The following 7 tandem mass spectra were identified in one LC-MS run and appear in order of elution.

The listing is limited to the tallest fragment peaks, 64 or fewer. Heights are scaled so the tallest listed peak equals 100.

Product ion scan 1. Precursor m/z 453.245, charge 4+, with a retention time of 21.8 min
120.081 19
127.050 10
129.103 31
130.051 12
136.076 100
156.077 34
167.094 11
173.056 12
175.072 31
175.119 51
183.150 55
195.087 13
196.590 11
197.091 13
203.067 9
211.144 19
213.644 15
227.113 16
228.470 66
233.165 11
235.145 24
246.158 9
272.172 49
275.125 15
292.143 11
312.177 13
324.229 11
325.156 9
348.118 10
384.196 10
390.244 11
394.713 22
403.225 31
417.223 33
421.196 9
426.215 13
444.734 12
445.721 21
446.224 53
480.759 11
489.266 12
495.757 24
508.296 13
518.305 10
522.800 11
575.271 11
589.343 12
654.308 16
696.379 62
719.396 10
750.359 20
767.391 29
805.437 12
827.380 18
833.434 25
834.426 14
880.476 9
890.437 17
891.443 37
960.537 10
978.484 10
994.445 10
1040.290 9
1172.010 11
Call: SRPLANGHPILNNNHR 0.99
PTMs: none; Elemental formula: C76H124N30O22
Peak identities: 175.12 y1; 312.18 y2; 426.22 y3; 654.31 y5; 767.39 y6; 384.20 y6++; 880.48 y7; 489.27 y8++; 696.38 b7; 833.43 b8; 417.22 b8++; 750.36 y6-NH3; 480.76 y8-NH3++; 227.11 b2-NH3; 805.44 a8; 292.14 GHP internal; 324.23 PIL internal

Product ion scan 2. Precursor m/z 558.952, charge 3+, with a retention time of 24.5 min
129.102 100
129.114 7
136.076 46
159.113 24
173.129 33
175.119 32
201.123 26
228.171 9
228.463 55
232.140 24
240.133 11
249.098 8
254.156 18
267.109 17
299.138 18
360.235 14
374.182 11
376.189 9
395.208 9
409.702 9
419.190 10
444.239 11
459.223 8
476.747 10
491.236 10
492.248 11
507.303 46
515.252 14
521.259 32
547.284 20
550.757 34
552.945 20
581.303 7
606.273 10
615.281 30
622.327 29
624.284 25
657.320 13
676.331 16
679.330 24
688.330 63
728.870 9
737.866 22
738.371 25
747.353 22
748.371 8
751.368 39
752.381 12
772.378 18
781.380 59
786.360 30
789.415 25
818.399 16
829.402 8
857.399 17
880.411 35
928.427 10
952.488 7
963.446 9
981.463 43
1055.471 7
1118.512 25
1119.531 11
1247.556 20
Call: LSVKEHTEEDFKGR 0.99
PTMs: none; Elemental formula: C72H115N21O25
Peak identities: 175.12 y1; 232.14 y2; 360.24 y3; 507.30 y4; 254.16 y4++; 622.33 y5; 751.37 y6; 376.19 y6++; 880.41 y7; 981.46 y8; 491.24 y8++; 1118.51 y9; 1247.56 y10; 624.28 y10++; 688.33 y11++; 459.22 y11+++; 737.87 y12++; 492.25 y12+++; 781.38 y13++; 521.26 y13+++; 201.12 b2; 963.45 y8-H2O; 550.76 y9-H2O++; 615.28 y10-H2O++; 679.33 y11-H2O++; 728.87 y12-H2O++; 772.38 y13-H2O++; 173.13 a2; 552.95 p-H2O+++; 228.17 VK internal; 249.10 EH-H2O internal; 267.11 EH internal; 129.11 Imm-R; 738.37 y12++ iso1
Probably mixed in: RLEEEEAAAEKEDR/3 at m/z 558.94, with 419.19 y3; 547.28 y4; 657.32 b5; 786.36 b6; 818.40 y7; 857.40 b7

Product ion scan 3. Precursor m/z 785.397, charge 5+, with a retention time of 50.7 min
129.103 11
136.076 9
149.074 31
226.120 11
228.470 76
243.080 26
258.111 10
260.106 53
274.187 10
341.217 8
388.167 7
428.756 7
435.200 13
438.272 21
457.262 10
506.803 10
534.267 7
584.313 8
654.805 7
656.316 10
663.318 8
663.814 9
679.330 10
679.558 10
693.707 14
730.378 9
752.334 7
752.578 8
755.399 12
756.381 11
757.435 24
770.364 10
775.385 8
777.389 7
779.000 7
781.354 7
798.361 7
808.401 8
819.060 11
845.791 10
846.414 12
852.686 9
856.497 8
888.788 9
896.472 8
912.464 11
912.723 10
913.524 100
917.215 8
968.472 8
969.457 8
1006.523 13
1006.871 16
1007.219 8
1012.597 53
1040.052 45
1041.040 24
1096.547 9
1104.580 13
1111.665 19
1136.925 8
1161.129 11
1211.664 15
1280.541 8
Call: MQQENM(ox)KPQEQLTLEPYERDHAVVVGVYRPPPK 0.90
PTMs: oxidation on M6; Elemental formula: C172H272N48O53S2
Peak identities: 341.22 y3; 438.27 y4; 757.44 y6; 856.50 y7; 428.76 y7++; 913.52 y8; 457.26 y8++; 1012.60 y9; 506.80 y9++; 1111.67 y10; 1040.05 y18++; 693.71 y18+++; 1104.58 y19++; 1161.13 y20++; 1211.66 y21++; 845.79 y22+++; 1006.52 y26+++; 260.11 b2; 388.17 b3; 129.10 y1-H2O; 243.08 b2-NH3; 226.12 PQ internal; 258.11 QE internal; 136.08 Imm-Y

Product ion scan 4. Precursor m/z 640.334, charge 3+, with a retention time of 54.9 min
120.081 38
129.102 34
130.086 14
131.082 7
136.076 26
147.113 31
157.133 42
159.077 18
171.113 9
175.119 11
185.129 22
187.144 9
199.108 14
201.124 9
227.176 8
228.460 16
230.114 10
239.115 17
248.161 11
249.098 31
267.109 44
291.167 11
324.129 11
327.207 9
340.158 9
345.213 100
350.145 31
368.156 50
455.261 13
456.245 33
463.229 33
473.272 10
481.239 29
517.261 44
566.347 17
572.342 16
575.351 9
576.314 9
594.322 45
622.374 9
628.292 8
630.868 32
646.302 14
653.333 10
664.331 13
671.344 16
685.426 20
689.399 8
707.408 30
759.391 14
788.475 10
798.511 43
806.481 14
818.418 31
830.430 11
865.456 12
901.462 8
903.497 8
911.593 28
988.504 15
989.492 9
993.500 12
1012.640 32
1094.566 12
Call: VREAQSFISAAIEPESGK 0.99
PTMs: none; Elemental formula: C83H135N23O29
Peak identities: 147.11 y1; 291.17 y3; 517.26 y5; 646.30 y6; 759.39 y7; 830.43 y8; 901.46 y9; 988.50 y10; 671.34 b6; 818.42 b7; 129.10 y1-H2O; 130.09 y1-NH3; 628.29 y6-H2O; 120.08 b2-NH3++; 653.33 b6-H2O; 230.11 SAA internal

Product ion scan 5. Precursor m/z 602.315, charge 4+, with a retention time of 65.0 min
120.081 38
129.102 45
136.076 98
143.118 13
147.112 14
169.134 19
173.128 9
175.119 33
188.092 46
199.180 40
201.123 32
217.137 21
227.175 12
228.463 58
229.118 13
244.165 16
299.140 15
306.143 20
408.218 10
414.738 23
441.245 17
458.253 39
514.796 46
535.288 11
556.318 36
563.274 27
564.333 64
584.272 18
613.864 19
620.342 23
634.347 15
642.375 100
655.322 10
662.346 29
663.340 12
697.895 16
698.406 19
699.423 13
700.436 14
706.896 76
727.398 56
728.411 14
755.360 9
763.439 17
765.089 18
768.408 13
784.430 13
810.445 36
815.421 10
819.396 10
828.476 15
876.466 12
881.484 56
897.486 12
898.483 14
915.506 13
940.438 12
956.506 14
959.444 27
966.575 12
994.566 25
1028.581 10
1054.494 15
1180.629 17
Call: RAMFGVYDNIGILGNFEKHPK 0.99
PTMs: none; Elemental formula: C110H168N30O29S
Peak identities: 147.11 y1; 244.17 y2; 956.51 y8; 535.29 y9++; 620.34 y11++; 634.35 y17+++; 563.27 b5; 662.35 b6; 940.44 b8; 1054.49 b9; 129.10 y1-H2O; 768.41 y6-NH3; 120.08 Imm-F; 136.08 Imm-Y

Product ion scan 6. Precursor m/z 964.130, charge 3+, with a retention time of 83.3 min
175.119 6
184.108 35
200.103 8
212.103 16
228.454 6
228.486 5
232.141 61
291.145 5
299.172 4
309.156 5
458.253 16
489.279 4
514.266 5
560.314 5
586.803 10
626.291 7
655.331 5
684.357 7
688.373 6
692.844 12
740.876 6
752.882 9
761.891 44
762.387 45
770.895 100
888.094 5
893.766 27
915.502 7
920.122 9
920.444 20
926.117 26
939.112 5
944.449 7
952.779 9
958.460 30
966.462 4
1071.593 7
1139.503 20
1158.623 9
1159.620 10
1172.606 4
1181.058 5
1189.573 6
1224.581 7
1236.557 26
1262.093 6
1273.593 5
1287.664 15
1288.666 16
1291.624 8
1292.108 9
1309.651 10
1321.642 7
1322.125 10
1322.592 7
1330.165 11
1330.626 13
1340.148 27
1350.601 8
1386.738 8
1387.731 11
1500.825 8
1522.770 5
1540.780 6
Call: NPPGFAFVEFEDPRDAADAVRELDGR 0.90
PTMs: none; Elemental formula: C127H188N36O42
Peak identities: 175.12 y1; 232.14 y2; 915.50 y8; 458.25 y8++; 1172.61 y11; 586.80 y11++; 1540.78 y14; 770.90 y14++; 966.46 y17++; 1189.57 y21++; 1291.62 y23++; 1340.15 y24++; 893.77 y24+++; 926.12 y25+++; 212.10 b2; 309.16 b3; 1350.60 b12; 1522.77 y14-H2O; 761.89 y14-H2O++; 762.39 y14-NH3++; 1181.06 y21-NH3++; 291.15 b3-H2O; 184.11 a2; 958.46 p-NH3+++; 514.27 RELD internal; 626.29 PRDAAD internal

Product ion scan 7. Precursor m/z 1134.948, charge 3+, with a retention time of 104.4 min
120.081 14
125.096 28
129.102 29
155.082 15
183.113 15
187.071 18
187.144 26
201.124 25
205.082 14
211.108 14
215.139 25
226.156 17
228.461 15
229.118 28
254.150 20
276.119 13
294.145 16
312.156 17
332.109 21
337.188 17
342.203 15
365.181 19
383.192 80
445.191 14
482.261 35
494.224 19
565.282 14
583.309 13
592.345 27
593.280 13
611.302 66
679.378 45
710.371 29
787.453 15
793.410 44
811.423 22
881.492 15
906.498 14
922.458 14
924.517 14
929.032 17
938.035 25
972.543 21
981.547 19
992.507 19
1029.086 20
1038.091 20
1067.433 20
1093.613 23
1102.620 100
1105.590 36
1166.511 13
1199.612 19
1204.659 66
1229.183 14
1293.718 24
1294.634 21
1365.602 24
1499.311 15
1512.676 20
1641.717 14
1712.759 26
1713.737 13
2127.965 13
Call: LIDLHSPSEIVKQITSISIEPGVEVEVTIADA 0.99
PTMs: none; Elemental formula: C151H252N36O52
Peak identities: 205.08 y2; 276.12 y3; 1199.61 y12; 342.20 b3; 592.35 b5; 679.38 b6; 992.51 b9; 1105.59 b10; 1204.66 b11; 787.45 b14++; 881.49 b16++; 938.04 b17++; 981.55 b18++; 1038.09 b19++; 1102.62 b20++; 1229.18 b23++; 187.07 y2-H2O; 929.03 b17-H2O++; 972.54 b18-H2O++; 1029.09 b19-H2O++; 1093.61 b20-H2O++; 1499.31 b28-NH3++; 254.15 PGV internal; 383.19 EPGV internal; 482.26 PGVEV internal; 611.30 PGVEVE internal

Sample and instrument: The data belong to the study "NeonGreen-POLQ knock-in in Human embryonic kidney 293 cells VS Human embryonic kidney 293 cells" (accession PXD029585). The sample is from Homo sapiens. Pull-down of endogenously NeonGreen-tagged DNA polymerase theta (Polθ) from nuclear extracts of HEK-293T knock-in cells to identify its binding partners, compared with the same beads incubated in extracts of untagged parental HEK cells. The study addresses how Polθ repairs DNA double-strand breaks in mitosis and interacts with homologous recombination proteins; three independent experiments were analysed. Sample details: strain: HEK-293T; material: nuclear extract; extract: mNeonGreen-Trap immunoprecipitation. The proteins had been digested by trypsin. Instrument used: Orbitrap Exploris 480. Fragmentation used: HCD.